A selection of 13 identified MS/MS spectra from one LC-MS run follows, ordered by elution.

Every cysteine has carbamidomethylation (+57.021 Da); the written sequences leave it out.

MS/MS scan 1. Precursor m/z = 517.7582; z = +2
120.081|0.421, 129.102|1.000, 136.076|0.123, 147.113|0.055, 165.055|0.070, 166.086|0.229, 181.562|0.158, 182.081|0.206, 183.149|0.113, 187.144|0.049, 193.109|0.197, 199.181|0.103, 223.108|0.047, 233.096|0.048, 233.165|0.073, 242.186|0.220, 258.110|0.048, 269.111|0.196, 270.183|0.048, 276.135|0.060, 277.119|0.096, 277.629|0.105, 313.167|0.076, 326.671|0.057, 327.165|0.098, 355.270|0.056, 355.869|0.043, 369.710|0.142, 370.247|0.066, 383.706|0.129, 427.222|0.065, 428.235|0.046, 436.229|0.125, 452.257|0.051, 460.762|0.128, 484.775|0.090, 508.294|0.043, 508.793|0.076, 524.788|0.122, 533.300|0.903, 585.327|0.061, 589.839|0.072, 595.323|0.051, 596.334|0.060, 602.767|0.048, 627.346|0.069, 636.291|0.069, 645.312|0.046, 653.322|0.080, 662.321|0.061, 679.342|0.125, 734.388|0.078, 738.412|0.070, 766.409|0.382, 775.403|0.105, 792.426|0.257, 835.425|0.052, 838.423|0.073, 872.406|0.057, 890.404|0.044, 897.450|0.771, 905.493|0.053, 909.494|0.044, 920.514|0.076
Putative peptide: HMERVISY, probability 0.99
Explained intensity: 27%
Precursor neutral mass: 1033.502 Da
Residues the ladder does not order: E3-R4
Peak identities: 136.076 (immonium Y), 182.081 (y1), 269.111 (b2), 277.629 (b4²⁺), 327.165 (b5²⁺), 383.706 (b6²⁺), 427.222 (b7²⁺), 636.291 (b5-NH3), 653.322 (b5), 738.412 (a6), 766.409 (b6), 835.425 (b7-H2O), 897.450 (y7)

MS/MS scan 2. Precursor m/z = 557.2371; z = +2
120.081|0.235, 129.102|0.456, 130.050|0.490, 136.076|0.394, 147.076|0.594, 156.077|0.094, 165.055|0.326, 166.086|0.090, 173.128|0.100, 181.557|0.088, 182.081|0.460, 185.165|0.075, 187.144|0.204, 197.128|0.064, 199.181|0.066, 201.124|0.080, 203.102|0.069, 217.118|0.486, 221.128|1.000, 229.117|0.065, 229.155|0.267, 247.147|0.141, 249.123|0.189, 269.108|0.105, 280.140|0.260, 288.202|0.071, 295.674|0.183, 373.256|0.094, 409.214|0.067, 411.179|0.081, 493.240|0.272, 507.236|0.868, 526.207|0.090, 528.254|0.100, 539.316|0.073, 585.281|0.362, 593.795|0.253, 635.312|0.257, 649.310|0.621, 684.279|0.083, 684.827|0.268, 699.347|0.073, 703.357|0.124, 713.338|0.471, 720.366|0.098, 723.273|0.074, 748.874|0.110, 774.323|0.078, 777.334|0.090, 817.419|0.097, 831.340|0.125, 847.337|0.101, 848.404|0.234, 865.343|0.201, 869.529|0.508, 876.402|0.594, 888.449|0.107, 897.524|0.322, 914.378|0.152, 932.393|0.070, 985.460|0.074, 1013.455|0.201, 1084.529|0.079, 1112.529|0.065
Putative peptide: TFAAHMDGTY, probability 0.99
Explained intensity: 25%
Precursor neutral mass: 1112.460 Da
Residues the ladder does not order: T1-F2, M6-D7
Peak identities: 120.081 (immonium F), 136.076 (immonium Y), 182.081 (y1), 221.128 (a2), 249.123 (b2), 280.140 (int AAH), 411.179 (int AAHM), 528.254 (b5), 723.273 (y6), 774.323 (b7), 831.340 (b8), 847.337 (y8-H2O), 865.343 (y8), 914.378 (b9-H2O), 932.393 (b9)

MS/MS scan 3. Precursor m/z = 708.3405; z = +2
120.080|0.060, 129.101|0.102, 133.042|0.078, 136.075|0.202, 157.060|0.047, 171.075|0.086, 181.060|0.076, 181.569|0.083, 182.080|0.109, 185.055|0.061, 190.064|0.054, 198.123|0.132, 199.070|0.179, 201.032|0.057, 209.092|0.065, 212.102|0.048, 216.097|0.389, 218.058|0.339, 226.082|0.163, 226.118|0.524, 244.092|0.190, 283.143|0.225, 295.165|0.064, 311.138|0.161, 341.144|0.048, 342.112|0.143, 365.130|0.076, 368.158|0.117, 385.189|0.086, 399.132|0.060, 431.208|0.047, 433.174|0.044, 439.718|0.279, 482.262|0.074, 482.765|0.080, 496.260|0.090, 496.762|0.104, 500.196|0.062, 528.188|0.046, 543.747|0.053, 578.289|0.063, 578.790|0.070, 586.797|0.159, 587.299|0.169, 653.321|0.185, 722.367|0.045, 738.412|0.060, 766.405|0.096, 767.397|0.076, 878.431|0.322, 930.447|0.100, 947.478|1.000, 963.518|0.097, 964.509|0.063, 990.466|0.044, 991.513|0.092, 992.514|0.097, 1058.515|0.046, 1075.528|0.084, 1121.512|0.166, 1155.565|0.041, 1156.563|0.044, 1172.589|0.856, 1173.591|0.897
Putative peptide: NEPQPRMGPNIY, probability 0.99
Explained intensity: 52%
Precursor neutral mass: 1414.666 Da
Residues the ladder does not order: N1-E2, P5-R6, M7-N10
Peak identities: 136.075 (immonium Y), 182.080 (y1), 216.097 (a2), 226.082 (b2-H2O), 244.092 (b2), 295.165 (y2), 341.144 (b3), 578.289 (y10-NH3²⁺), 578.790 (y10-NH3²⁺ M+1), 586.797 (y10²⁺), 587.299 (y10²⁺ M+1), 653.321 (int PRMGPN), 722.367 (b6), 930.447 (y8-NH3), 947.478 (y8), 1058.515 (y9-NH3), 1075.528 (y9), 1121.512 (b10), 1155.565 (y10-NH3), 1156.563 (y10-NH3 M+1), 1172.589 (y10), 1173.591 (y10 M+1)

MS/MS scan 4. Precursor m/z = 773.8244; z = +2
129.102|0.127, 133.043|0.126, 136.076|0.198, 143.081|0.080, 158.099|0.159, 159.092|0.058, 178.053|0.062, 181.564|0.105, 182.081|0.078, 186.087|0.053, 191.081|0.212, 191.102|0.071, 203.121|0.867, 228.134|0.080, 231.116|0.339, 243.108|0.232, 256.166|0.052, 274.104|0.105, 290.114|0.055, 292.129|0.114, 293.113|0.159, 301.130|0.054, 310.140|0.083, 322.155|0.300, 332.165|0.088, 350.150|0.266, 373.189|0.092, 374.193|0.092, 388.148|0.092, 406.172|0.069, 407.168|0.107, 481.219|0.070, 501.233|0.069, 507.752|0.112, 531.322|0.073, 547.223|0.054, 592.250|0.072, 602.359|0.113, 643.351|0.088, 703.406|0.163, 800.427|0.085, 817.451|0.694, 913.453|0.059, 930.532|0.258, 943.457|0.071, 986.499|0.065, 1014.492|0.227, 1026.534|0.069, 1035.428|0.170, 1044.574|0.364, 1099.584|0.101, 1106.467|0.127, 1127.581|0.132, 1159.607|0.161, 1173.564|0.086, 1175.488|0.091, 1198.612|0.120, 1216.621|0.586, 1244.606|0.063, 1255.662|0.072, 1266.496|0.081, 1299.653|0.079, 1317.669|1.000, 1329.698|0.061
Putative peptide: AAAGECRFGDACVY, probability 0.90
Explained intensity: 11%
Precursor neutral mass: 1545.634 Da
Residues the ladder does not order: A3-D10
Peak identities: 133.043 (immonium C(cam)), 136.076 (immonium Y), 143.081 (b2), 182.081 (y1), 350.150 (b7-NH3²⁺), 1035.428 (b10), 1106.467 (b11), 1266.496 (b12)

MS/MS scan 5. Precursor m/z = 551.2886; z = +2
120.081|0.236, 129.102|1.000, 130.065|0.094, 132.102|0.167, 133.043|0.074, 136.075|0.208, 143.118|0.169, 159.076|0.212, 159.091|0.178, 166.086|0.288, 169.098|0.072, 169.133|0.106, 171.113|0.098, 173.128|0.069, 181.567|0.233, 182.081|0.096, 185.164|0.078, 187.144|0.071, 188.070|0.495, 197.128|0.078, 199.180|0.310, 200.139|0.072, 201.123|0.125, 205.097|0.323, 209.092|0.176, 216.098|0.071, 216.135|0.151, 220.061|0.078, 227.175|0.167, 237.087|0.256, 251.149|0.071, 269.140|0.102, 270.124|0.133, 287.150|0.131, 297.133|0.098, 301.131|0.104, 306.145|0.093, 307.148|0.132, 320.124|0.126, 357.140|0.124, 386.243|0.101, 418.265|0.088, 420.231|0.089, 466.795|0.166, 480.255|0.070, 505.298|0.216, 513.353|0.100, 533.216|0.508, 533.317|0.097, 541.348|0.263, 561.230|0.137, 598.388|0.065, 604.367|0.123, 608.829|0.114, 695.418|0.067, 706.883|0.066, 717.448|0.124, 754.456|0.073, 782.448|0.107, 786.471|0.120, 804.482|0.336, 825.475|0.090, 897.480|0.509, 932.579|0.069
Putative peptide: LGRTLPGSDW, probability 0.99
Explained intensity: 20%
Precursor neutral mass: 1100.563 Da
Residues the ladder does not order: L1-G2, R3-L5, P6-G7
Peak identities: 143.118 (a2), 159.091 (immonium W), 171.113 (b2), 205.097 (y1), 320.124 (y2), 513.353 (a5), 541.348 (b5), 561.230 (y5), 695.418 (b7), 754.456 (a8), 782.448 (b8), 897.480 (b9)
Looks chimeric with: GLKSLVSKGTL (2+, m/z 551.85): 132.102 (y1), 418.265 (y4), 505.298 (y5), 598.388 (b6), 604.367 (y6), 717.448 (y7), 804.482 (y8), 932.579 (y9)

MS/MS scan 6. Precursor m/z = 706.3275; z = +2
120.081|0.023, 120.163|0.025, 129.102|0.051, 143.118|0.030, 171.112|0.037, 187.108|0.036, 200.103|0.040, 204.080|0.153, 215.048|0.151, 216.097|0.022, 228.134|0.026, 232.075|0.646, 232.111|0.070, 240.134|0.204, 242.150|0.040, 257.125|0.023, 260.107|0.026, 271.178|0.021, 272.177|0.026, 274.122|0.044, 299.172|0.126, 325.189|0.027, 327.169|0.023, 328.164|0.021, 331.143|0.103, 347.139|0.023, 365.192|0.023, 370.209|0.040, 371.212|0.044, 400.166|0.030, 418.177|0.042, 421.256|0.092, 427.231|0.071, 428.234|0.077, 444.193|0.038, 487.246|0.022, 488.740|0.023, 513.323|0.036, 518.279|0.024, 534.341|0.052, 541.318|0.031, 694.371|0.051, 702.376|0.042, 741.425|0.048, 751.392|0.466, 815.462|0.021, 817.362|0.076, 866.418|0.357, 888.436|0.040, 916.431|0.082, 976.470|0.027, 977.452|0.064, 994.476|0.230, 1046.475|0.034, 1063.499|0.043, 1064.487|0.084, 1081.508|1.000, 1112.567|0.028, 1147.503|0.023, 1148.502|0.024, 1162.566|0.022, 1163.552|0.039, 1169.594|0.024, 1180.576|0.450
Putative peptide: ACVSQDGCLRVF, probability 0.99
Explained intensity: 72%
Precursor neutral mass: 1410.640 Da
Residues the ladder does not order: A1-C2, V11-F12
Peak identities: 120.081 (immonium F), 187.108 (int VS), 204.080 (a2), 216.097 (int SQ), 232.075 (b2), 232.111 (int CV-CO), 260.107 (int CV), 274.122 (int CL), 331.143 (b3), 347.139 (int CVS), 400.166 (b4-H2O), 418.177 (b4), 421.256 (y3), 487.246 (int GCLR), 488.740 (y8-H2O²⁺), 534.341 (y4), 694.371 (y5), 751.392 (y6), 866.418 (y7), 976.470 (y8-H2O), 977.452 (y8-NH3), 994.476 (y8), 1063.499 (y9-H2O), 1064.487 (y9-NH3), 1081.508 (y9), 1147.503 (b10), 1148.502 (b10 M+1), 1162.566 (y10-H2O), 1163.552 (y10-NH3), 1180.576 (y10)

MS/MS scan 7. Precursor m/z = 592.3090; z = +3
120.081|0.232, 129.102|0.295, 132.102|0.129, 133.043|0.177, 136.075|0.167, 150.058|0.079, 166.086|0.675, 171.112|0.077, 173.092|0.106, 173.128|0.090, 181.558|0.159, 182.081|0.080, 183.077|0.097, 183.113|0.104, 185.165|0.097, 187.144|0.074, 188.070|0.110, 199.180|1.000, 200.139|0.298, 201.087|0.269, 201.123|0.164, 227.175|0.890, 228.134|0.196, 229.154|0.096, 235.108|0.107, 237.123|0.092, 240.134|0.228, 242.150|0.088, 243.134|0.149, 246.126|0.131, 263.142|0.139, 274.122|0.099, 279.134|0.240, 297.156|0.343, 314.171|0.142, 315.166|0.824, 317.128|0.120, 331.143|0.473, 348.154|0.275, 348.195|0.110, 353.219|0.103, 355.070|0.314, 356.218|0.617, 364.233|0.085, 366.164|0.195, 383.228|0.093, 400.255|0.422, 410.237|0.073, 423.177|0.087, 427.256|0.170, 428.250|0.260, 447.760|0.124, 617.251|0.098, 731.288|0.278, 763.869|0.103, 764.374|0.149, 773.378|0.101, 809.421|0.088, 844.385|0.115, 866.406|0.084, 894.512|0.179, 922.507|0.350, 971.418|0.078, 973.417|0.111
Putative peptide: DRCQGNLETLQKTVL, probability 0.90
Explained intensity: 9%
Precursor neutral mass: 1773.905 Da
Residues the ladder does not order: D1-G5, T9-V14
Peak identities: 132.102 (y1), 133.043 (immonium C(cam)), 617.251 (b5), 731.288 (b6), 763.869 (b13-H2O²⁺), 764.374 (b13-NH3²⁺), 844.385 (b7), 973.417 (b8)

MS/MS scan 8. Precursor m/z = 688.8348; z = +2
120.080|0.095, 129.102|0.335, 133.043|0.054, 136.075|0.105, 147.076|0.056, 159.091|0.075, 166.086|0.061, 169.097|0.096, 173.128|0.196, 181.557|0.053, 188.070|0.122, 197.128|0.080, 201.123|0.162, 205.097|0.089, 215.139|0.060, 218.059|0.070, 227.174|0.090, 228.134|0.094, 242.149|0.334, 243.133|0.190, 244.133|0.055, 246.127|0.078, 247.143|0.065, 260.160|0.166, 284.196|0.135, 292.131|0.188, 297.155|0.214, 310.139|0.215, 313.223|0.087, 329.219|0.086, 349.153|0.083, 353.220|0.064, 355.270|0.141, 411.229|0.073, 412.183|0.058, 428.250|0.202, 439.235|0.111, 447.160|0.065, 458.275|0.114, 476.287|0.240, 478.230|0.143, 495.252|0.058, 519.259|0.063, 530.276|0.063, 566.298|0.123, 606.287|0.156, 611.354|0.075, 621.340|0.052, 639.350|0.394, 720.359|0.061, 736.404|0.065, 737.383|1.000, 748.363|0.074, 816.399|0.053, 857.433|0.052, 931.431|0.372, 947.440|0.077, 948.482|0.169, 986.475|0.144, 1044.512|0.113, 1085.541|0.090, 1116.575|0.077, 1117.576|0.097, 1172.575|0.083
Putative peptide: ERLTQGMDIQW, probability 0.90
Explained intensity: 9%
Precursor neutral mass: 1375.655 Da
Residues the ladder does not order: E1-M7
Peak identities: 159.091 (immonium W), 205.097 (y1), 816.399 (b7), 931.431 (b8), 1044.512 (b9), 1172.575 (b10)
Looks chimeric with: TVKFYPPDPAQL (2+, m/z 688.37): 201.123 (b2), 260.160 (y2), 329.219 (b3), 428.250 (y4), 476.287 (b4), 639.350 (b5), 736.404 (b6), 737.383 (y7), 948.482 (b8), 1116.575 (b10)

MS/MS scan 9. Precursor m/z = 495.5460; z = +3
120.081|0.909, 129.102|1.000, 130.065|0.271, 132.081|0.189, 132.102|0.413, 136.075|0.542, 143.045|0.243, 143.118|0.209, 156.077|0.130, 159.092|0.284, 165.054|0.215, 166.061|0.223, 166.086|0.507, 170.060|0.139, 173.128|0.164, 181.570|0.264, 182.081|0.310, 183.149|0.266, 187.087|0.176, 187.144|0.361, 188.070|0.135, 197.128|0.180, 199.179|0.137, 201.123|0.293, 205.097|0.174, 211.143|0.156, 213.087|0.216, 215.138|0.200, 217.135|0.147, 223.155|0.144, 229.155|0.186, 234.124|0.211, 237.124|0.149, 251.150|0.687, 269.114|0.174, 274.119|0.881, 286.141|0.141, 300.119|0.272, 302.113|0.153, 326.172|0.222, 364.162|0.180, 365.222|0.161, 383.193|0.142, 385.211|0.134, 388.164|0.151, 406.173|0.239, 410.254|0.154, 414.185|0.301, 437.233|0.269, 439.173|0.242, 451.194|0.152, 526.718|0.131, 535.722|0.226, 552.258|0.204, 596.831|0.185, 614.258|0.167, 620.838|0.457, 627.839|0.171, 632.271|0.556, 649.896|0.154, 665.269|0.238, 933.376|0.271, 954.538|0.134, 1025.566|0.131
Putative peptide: DWIHWDPEHSY, probability 0.99
Explained intensity: 30%
Precursor neutral mass: 1483.616 Da
Residues the ladder does not order: D1-W2, W5-D6, P7-E8
Peak identities: 136.075 (immonium Y), 159.092 (immonium W), 182.081 (y1), 269.114 (y2), 274.119 (a2), 302.113 (b2), 364.162 (int PEH), 388.164 (y3-H2O), 406.173 (y3), 437.233 (int WIH), 439.173 (int HWD), 451.194 (int PEHS), 526.718 (y8-H2O²⁺), 535.722 (y8²⁺), 552.258 (b4), 614.258 (y5-H2O), 632.271 (y5), 933.376 (y7)

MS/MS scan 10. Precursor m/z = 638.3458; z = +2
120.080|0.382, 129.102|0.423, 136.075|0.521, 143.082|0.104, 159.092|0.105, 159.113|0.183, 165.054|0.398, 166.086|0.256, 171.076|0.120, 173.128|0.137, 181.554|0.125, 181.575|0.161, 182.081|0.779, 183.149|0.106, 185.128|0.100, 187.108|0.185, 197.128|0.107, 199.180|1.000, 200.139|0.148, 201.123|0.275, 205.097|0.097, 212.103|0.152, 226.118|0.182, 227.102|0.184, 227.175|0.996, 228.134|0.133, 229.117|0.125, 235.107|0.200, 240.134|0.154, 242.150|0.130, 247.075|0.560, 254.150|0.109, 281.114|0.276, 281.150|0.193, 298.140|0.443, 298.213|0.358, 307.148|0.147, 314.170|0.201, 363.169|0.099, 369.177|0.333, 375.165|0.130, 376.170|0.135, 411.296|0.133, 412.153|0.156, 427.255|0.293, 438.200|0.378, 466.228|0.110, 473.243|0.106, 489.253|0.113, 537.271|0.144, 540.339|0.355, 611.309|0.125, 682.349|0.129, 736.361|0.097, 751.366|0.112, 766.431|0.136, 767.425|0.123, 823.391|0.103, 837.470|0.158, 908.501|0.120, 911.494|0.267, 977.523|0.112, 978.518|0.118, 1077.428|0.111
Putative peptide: LIALEPEAASVY, probability 0.99
Explained intensity: 43%
Precursor neutral mass: 1274.677 Da
Residues the ladder does not order: P6-E7
Peak identities: 136.075 (immonium Y), 182.081 (y1), 199.180 (a2), 227.175 (b2), 281.150 (y2), 298.140 (int PEA), 298.213 (b3), 314.170 (int ALE), 369.177 (int PEAA), 411.296 (b4), 427.255 (int IALE), 540.339 (b5), 766.431 (b7), 837.470 (b8), 908.501 (b9), 977.523 (b10-H2O), 978.518 (b10-H2O M+1)

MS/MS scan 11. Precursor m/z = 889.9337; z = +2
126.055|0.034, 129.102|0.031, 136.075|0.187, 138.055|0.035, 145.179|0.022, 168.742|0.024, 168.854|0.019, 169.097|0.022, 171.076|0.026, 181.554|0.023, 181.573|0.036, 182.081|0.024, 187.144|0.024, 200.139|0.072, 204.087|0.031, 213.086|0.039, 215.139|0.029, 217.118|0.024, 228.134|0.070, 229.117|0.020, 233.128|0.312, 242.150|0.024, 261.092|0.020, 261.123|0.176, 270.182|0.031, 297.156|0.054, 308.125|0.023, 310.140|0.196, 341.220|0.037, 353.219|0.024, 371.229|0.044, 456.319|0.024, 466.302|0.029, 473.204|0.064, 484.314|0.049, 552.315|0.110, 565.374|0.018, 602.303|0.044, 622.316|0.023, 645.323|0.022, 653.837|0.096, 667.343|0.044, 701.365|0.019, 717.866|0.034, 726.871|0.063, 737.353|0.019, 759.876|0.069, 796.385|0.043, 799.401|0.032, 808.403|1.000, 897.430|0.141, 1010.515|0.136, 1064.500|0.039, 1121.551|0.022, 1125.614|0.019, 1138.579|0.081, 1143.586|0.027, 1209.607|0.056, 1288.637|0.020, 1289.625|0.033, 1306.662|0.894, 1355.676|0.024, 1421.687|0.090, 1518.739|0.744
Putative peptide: YPPDPAQLTEDITRY, probability 0.99
Explained intensity: 82%
Precursor neutral mass: 1777.853 Da
Residues the ladder does not order: I12-R14
Peak identities: 136.075 (immonium Y), 169.097 (int PA), 182.081 (y1), 187.144 (int LT-CO), 213.086 (int PD), 215.139 (int LT), 229.117 (int DI), 233.128 (a2), 242.150 (int QL), 261.123 (b2), 297.156 (int PAQ), 310.140 (int PPD), 473.204 (b4), 552.315 (y4), 622.316 (int PDPAQL), 645.323 (y11-NH3²⁺), 653.837 (y11²⁺), 667.343 (y5), 759.876 (y13²⁺), 796.385 (y6), 799.401 (b14²⁺), 808.403 (y14²⁺), 897.430 (y7), 1010.515 (y8), 1121.551 (y9-NH3), 1138.579 (y9), 1209.607 (y10), 1289.625 (y11-NH3), 1306.662 (y11), 1421.687 (y12), 1518.739 (y13)

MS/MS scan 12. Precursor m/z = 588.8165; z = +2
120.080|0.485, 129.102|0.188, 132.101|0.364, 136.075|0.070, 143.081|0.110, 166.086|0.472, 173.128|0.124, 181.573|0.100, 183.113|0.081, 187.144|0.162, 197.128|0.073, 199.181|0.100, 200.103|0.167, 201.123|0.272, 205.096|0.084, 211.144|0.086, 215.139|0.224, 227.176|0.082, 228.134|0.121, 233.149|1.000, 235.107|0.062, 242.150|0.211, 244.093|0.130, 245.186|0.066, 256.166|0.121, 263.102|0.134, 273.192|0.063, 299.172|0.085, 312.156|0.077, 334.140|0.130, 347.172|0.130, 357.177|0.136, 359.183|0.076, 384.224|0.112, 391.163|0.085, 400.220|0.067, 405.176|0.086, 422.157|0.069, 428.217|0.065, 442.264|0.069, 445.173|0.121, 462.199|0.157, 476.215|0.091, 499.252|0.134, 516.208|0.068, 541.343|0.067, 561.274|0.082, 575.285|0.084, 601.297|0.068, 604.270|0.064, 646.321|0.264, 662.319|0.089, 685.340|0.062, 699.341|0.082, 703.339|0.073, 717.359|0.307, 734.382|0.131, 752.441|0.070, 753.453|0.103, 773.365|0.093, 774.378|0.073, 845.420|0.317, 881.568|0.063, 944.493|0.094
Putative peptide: AALQDFAQVTL, probability 0.99
Explained intensity: 64%
Precursor neutral mass: 1175.618 Da
Residues the ladder does not order: none
Peak identities: 120.080 (immonium F), 132.101 (y1), 143.081 (b2), 173.128 (int VT-CO), 183.113 (int VT-H2O), 200.103 (int AQ), 201.123 (int VT), 215.139 (y2-H2O), 228.134 (int QV), 233.149 (y2), 235.107 (int DF-CO), 242.150 (int LQ), 244.093 (int QD), 256.166 (b3), 263.102 (int DF), 299.172 (int AQV), 334.140 (int DFA), 347.172 (int FAQ), 357.177 (int LQD), 384.224 (b4), 391.163 (int QDF), 400.220 (int AQVT), 428.217 (int ALQD), 442.264 (y4-H2O), 462.199 (int QDFA), 499.252 (b5), 646.321 (b6), 699.341 (b7-H2O), 717.359 (b7), 845.420 (b8), 944.493 (b9)

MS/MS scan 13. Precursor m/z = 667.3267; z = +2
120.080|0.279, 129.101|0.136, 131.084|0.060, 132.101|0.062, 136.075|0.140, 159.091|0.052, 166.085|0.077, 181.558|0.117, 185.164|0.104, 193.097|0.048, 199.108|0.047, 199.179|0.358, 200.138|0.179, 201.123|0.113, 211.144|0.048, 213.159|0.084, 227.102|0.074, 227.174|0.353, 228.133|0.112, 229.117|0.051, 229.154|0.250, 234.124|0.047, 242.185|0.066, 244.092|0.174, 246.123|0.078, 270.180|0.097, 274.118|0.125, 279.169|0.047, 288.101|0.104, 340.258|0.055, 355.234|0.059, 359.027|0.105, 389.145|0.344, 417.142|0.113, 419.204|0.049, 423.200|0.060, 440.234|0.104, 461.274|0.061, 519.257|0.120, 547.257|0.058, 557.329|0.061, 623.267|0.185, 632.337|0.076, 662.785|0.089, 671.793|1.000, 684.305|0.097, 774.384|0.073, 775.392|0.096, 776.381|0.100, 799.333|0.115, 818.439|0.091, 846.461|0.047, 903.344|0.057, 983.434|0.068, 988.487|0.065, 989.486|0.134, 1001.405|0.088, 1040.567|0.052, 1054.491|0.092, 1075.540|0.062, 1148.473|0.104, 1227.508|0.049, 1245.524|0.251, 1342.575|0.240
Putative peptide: [Acetyl]-MNEVSVIKEGW, probability 0.90
Explained intensity: 13%
Precursor neutral mass: 1332.639 Da
Residues the ladder does not order: M1-N2, S5-V6, K8-W11
Peak identities: 159.091 (immonium W), 288.101 (b2), 389.145 (a3), 417.142 (b3), 519.257 (y4), 632.337 (y5), 684.305 (b6-H2O), 818.439 (y7)

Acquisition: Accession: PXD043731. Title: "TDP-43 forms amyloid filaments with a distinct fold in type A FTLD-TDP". Species of origin: Homo sapiens. The protease used was chymotrypsin. Instrument used: Orbitrap Eclipse. Fragmentation used: HCD.